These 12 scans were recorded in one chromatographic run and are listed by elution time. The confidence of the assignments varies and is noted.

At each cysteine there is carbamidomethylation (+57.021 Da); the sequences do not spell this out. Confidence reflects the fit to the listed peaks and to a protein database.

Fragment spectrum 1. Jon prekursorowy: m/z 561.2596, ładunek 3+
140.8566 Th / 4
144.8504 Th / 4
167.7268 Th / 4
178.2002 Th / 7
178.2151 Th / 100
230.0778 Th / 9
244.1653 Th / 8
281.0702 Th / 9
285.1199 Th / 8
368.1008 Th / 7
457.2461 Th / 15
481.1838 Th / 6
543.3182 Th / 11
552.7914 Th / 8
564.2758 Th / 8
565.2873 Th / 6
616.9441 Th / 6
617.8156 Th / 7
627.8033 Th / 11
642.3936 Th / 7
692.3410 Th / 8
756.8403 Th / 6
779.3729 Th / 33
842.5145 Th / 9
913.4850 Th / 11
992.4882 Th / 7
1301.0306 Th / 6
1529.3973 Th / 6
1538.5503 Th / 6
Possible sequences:
1) GGDMSK(+114.04)NVSQSQMAK [probable, 90%]
Chemical formula: C65H112N22O26S2
Theoretical neutral mass: 1680.7560 Da
Explained intensity: 19%
Backbone bonds with an ion: 5 of 14
Precursor neutral mass: 1680.757 Da
Order taken from the database: G1-D3, M4-S5, N7-V8, Q10-K15
Fragment annotation:
- y7, 779.3729
- b3, 230.0778
- y6, 692.3410
- y9, 992.4882
- y10²⁺, 617.8156

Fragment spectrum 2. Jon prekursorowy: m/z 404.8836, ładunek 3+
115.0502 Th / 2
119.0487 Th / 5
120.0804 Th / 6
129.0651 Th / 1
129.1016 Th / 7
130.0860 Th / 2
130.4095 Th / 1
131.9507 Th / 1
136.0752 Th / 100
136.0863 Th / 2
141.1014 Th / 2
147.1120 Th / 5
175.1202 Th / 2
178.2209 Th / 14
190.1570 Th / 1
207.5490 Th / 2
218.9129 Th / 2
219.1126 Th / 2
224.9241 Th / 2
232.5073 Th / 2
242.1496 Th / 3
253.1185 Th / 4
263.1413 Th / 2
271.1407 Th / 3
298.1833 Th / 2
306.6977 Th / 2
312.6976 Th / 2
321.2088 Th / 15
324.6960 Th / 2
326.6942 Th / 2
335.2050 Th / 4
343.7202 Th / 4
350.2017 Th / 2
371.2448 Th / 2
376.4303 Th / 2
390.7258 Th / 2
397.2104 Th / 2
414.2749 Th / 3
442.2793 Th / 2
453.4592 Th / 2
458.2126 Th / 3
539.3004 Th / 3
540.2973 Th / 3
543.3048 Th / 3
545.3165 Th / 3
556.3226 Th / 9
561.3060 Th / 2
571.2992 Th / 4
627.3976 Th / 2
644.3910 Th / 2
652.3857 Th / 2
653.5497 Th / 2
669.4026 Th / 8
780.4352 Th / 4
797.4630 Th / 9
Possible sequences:
1) KK(+114.04)ANLQYYA [likely, 75%]
2) K(+114.04)KANLQYYA [unlikely, 25%]
Precursor neutral mass: 1211.629 Da
Fragment annotation (top candidate):
- Y immonium, 136.0752
- b6, 797.4630
- b4, 556.3226
- b5, 669.4026
- b6-NH3, 780.4352
- b5²⁺, 335.2050
- y2, 253.1185
- int(LQ), 242.1496
- a3, 414.2749
- b4-NH3, 539.3004
- b6-NH3²⁺, 390.7258
- b3, 442.2793
- b5-NH3, 652.3857
- b5-NH3²⁺, 326.6942
- b2, 371.2448

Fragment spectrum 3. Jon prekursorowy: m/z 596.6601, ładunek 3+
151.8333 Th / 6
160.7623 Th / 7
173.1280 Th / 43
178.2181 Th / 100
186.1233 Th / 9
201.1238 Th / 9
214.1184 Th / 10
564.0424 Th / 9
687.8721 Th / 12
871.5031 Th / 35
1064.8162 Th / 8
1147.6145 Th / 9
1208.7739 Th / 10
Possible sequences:
1) TVNVVQFEPSK(+114.04)GAIGK [probable, 85%]
2) TVNVVQFEPSKGAIGK(+114.04) [unlikely, 5%]
Chemical formula: C79H130N22O25
Theoretical neutral mass: 1786.9577 Da
Explained intensity: 48%
Backbone bonds with an ion: 4 of 15
Precursor neutral mass: 1786.958 Da
Order taken from the database: T1-V2, N3-V4, V5-Q6, F7-E8, P9-K16
Fragment annotation (top candidate):
- a2, 173.1280
- y8, 871.5031
- y12²⁺, 687.8721
- int(VN), 214.1184
- y2-H2O, 186.1233
- b2, 201.1238
- y10, 1147.6145

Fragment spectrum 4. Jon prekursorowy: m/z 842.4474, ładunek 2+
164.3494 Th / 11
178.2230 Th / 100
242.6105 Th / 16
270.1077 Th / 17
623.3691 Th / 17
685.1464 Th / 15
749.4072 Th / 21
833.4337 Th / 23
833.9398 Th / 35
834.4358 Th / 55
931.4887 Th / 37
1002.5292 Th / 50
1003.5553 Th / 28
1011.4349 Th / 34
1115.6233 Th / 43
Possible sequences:
1) WPGDILAYK(+114.04)EHLK [probable, 85%]
2) WPGDILAYKEHLK(+114.04) [unlikely, 5%]
Chemical formula: C79H118N20O21
Theoretical neutral mass: 1682.8780 Da
Explained intensity: 56%
Backbone bonds with an ion: 4 of 12
Precursor neutral mass: 1682.880 Da
Order taken from the database: P2-I5, Y8-K13
Fragment annotation (top candidate):
- precursor-NH3²⁺ iso1, 834.4358
- y7, 1002.5292
- y8, 1115.6233
- y6, 931.4887
- precursor-NH3²⁺, 833.9398
- precursor-H2O²⁺, 833.4337
- y12²⁺, 749.4072
- int(PGD), 270.1077

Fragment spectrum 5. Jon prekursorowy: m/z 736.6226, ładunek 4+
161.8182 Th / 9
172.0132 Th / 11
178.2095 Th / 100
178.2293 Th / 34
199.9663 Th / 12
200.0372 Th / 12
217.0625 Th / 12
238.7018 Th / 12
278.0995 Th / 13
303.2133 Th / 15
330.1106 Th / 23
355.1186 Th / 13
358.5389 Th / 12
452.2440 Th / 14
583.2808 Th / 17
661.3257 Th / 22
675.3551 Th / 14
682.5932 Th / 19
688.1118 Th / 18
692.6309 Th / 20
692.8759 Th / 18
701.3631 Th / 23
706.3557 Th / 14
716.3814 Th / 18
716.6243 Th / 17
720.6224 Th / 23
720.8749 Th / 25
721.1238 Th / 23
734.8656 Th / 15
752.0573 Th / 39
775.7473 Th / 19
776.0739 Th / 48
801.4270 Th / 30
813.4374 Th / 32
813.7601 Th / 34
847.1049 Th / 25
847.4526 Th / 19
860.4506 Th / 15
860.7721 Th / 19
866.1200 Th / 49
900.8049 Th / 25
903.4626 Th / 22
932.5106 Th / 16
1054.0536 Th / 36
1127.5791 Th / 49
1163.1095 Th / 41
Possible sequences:
1) (+42.01)-ASM(+15.99)GTLAFDEYGRPFLIIK(+114.04)DQDRK [probable, 90%]
Chemical formula: C130H203N35O41S
Theoretical neutral mass: 2942.4596 Da
Explained intensity: 42%
Backbone bonds with an ion: 9 of 23
Precursor neutral mass: 2942.461 Da
Order taken from the database: A1-M3, D9-I18, D20-D22, R23-K24
Fragment annotation:
- y21³⁺, 866.1200
- y17²⁺, 1127.5791
- y18²⁺, 1163.1095
- y17³⁺, 752.0573
- y16²⁺, 1054.0536
- y19³⁺, 813.4374
- precursor-CH4SO⁴⁺ iso1, 720.8749
- y20³⁺, 847.1049
- b3-H2O, 330.1106
- precursor-CH4SO⁴⁺ iso2, 721.1238
- precursor-CH4SO⁴⁺, 720.6224
- y6, 903.4626
- y5, 661.3257
- y18³⁺, 775.7473
- y2, 303.2133
- y6²⁺, 452.2440

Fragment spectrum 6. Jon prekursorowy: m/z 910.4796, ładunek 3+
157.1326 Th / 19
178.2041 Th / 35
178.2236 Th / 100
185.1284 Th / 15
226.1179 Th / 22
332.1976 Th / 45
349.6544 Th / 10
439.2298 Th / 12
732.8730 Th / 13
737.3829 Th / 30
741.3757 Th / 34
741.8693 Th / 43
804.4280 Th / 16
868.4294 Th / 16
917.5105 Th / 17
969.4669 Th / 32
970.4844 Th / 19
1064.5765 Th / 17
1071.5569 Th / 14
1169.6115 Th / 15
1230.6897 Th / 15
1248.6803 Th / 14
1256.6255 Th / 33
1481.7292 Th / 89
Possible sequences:
1) AIFLFVDK(+114.04)TVPQSSLTMGQLYEK [probable, 90%]
Chemical formula: C125H197N29O37S
Theoretical neutral mass: 2728.4146 Da
Explained intensity: 54%
Backbone bonds with an ion: 7 of 22
Precursor neutral mass: 2728.417 Da
Order taken from the database: A1-I2, L4-V10, P11-Q12, S13-L15, G18-K23
Fragment annotation:
- y13, 1481.7292
- b3, 332.1976
- y13²⁺, 741.3757
- y11, 1256.6255
- y8, 969.4669
- y6, 737.3829
- int(PQ), 226.1179
- a2, 157.1326
- y7, 868.4294
- b10-H2O, 1230.6897
- b2, 185.1284
- b10, 1248.6803

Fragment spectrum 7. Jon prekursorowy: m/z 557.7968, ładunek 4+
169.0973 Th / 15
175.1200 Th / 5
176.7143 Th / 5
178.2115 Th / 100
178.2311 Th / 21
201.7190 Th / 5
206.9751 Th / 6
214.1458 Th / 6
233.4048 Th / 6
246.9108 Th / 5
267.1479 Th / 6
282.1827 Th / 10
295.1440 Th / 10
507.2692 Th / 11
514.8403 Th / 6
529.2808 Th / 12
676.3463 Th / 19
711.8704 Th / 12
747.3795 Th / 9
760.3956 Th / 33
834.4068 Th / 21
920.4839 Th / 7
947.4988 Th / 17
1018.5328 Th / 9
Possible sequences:
1) FFVTTLPAFFHAK(+114.04)DGIFR [probable, 90%]
Chemical formula: C109H154N26O25
Theoretical neutral mass: 2227.1578 Da
Explained intensity: 38%
Backbone bonds with an ion: 7 of 17
Precursor neutral mass: 2227.158 Da
Order taken from the database: V3-L6, A12-F17
Fragment annotation:
- y12²⁺, 760.3956
- y10²⁺, 676.3463
- y11²⁺, 711.8704
- y8²⁺, 529.2808
- y12³⁺, 507.2692
- b2, 295.1440
- int(LPA), 282.1827
- b17-H2O²⁺, 1018.5328
- y7, 920.4839
- a2, 267.1479
- y1, 175.1200

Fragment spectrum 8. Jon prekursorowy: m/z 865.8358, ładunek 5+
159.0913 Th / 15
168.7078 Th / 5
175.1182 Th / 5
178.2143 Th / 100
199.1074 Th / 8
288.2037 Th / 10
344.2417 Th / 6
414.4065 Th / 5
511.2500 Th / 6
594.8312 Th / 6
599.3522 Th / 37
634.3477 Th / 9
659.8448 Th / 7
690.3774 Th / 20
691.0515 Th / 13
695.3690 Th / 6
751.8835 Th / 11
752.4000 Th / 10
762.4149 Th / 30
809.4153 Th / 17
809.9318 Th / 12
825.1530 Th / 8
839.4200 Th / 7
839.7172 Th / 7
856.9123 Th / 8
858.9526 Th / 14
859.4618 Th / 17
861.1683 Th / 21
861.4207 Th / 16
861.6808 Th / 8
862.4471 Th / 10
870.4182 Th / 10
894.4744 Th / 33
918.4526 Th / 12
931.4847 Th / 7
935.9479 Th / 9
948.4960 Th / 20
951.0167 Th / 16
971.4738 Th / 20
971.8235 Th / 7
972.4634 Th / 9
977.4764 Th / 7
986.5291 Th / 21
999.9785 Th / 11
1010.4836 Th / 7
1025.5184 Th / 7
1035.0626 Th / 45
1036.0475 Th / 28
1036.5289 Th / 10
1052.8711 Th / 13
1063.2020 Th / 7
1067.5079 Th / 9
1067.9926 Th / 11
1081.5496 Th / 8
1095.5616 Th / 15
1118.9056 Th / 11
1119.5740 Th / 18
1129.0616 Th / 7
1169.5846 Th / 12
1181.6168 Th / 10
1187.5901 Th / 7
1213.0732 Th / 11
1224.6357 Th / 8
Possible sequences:
1) VKDPTEEATPTPFGK(+114.04)DQDWPALAVDLAHHLQVSEDVVR [probable, 85%]
Chemical formula: C191H294N52O63
Theoretical neutral mass: 4324.1400 Da
Explained intensity: 41%
Backbone bonds with an ion: 16 of 37
Precursor neutral mass: 4324.143 Da
Order taken from the database: V1-A8, P10-T11, P12-K15, D16-D18, D25-L26, H29-L30, Q31-V37
Fragment annotation:
- y19²⁺, 1035.0626
- y16²⁺, 894.4744
- y18²⁺, 986.5291
- y19³⁺, 690.3774
- b9, 971.4738
- y20-NH3²⁺, 1119.5740
- y15²⁺ iso1, 859.4618
- y14²⁺, 809.4153
- y17²⁺, 951.0167
- W immonium, 159.0913
- y15²⁺, 858.9526
- y27³⁺, 1052.8711
- b11, 1169.5846
- b21²⁺, 1213.0732
- y29³⁺, 1118.9056
- y20³⁺, 752.4000
- b8, 870.4182
- y10, 1181.6168
- precursor-NH3⁵⁺, 862.4471
- y17³⁺, 634.3477
- b15²⁺, 856.9123
- y8, 931.4847
- y11²⁺, 659.8448
- y12²⁺, 695.3690
- y1, 175.1182

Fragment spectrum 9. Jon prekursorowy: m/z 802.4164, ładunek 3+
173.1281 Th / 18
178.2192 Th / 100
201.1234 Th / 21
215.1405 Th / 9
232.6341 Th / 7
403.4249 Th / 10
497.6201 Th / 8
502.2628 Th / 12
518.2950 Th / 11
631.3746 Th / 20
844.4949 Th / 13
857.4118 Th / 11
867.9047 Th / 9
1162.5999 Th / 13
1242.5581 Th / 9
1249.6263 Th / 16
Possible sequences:
1) SLVSDIGK(+114.04)ELSSCANVLELTR [probable, 90%]
Chemical formula: C100H173N29O37S
Theoretical neutral mass: 2404.2268 Da
Explained intensity: 39%
Backbone bonds with an ion: 6 of 20
Precursor neutral mass: 2404.227 Da
Order taken from the database: S1-L2, V3-L10, S12-A14, N15-V16, E18-R21
Fragment annotation:
- b2, 201.1234
- y5, 631.3746
- a2, 173.1281
- y11, 1249.6263
- y7, 844.4949
- y10, 1162.5999
- y4, 518.2950

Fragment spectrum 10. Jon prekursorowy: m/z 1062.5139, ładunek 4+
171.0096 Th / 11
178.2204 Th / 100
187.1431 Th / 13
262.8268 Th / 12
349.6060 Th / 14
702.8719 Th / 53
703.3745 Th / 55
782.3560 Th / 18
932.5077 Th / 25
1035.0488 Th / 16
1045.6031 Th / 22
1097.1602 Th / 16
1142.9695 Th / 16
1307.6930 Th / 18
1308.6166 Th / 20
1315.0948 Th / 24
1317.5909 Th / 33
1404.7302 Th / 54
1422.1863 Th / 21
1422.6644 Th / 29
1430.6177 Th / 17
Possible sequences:
1) TLPADQK(+114.04)PECRPYWEKDDASMPLPFDLTDIVSELR [unlikely, 30%]
2) TLPADQKPECRPYWEK(+114.04)DDASMPLPFDLTDIVSELR [unlikely, 25%]
Precursor neutral mass: 4246.026 Da
Fragment annotation (top candidate):
- y12²⁺ iso1, 703.3745
- y12, 1404.7302
- y12²⁺, 702.8719
- y8, 932.5077
- y9, 1045.6031
- b23²⁺, 1422.1863
- y11, 1307.6930
- a2, 187.1431

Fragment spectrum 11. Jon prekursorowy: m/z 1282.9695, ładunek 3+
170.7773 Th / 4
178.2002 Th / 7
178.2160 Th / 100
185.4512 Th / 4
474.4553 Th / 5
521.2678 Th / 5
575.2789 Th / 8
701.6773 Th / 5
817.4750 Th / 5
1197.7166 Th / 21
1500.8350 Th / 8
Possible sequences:
1) INEAFIEMATTEDAQAAVDYYTTTPALVFGK(+114.04)PVR [possible, 60%]
Precursor neutral mass: 3845.887 Da
Fragment annotation:
- y10, 1197.7166
- y13, 1500.8350
- b5, 575.2789
- y6, 817.4750

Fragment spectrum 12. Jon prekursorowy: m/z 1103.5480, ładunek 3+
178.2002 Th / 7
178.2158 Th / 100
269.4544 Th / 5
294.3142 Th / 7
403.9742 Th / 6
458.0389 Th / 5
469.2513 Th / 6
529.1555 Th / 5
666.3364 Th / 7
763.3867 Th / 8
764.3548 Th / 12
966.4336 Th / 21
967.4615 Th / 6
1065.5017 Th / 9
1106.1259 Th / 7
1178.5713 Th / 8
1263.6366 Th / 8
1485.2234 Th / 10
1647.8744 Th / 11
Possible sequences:
1) LNNPGSTVFTEDCNILLK(+114.04)LVMAGETTNSR [possible, 60%]
Precursor neutral mass: 3307.622 Da
Fragment annotation:
- y9, 966.4336
- y7, 764.3548
- y10, 1065.5017

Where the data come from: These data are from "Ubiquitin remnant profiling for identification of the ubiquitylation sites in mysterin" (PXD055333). The sample is from Homo sapiens. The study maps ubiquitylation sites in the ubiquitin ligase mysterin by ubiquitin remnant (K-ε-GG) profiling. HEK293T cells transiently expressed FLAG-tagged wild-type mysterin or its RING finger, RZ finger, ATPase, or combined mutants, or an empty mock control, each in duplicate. The sample: strain: HEK293T; material: cells; genotype: mysterin RING finger mutant (H4014N) overexpression; extract: K-ε-GG ubiquitin remnant peptide enrichment. Proteins were cut into peptides with trypsin. The measurements used Orbitrap Fusion Lumos as the mass spectrometer and HCD for fragmentation.